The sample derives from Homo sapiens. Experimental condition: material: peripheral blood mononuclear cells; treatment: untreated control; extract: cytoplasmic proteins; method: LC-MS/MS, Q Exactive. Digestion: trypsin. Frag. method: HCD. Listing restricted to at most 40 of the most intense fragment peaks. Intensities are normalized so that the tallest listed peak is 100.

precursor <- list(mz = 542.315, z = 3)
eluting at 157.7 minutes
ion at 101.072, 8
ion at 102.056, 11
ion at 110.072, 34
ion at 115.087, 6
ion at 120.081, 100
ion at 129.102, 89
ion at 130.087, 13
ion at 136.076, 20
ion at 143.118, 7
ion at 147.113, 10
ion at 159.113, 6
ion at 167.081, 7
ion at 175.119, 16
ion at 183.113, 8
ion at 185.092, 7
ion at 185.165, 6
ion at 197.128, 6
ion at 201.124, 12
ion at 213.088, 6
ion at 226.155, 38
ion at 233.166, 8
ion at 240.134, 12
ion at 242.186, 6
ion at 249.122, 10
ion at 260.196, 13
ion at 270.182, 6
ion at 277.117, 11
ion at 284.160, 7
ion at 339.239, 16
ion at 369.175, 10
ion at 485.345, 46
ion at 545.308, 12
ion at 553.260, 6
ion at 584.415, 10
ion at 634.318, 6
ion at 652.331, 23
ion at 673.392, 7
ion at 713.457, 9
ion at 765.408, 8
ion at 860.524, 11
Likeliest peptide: [Gln->pyro-Glu]-QKEPSVLFEVPKLK (0.99)
Chemical formula: C77H125N17O21 | Matched intensity: 75% | Taxon: Homo sapiens | Neutral mass: 1623.923 Da | Residues whose order the peaks leave open: Q1-K2, P4-S5, P11-K12
Annotation: 101.072 -> Q immonium | 102.056 -> E immonium | 120.081 -> F immonium | 129.102 -> y1-H2O+ | 130.087 -> y1-NH3+ | 147.113 -> y1+ | 185.092 -> b3++ | 197.128 -> internal-VP | 226.155 -> internal-PK | 240.134 -> b2+ | 242.186 -> y2-H2O+ | 249.122 -> internal-FE-CO | 260.196 -> y2+ | 277.117 -> internal-FE | 284.160 -> internal-PSV | 339.239 -> internal-PKL | 369.175 -> b3+ | 485.345 -> y4+ | 553.260 -> b5+ | 584.415 -> y5+ | 634.318 -> b6-H2O+ | 652.331 -> b6+ | 713.457 -> y6+ | 765.408 -> b7+ | 860.524 -> y7+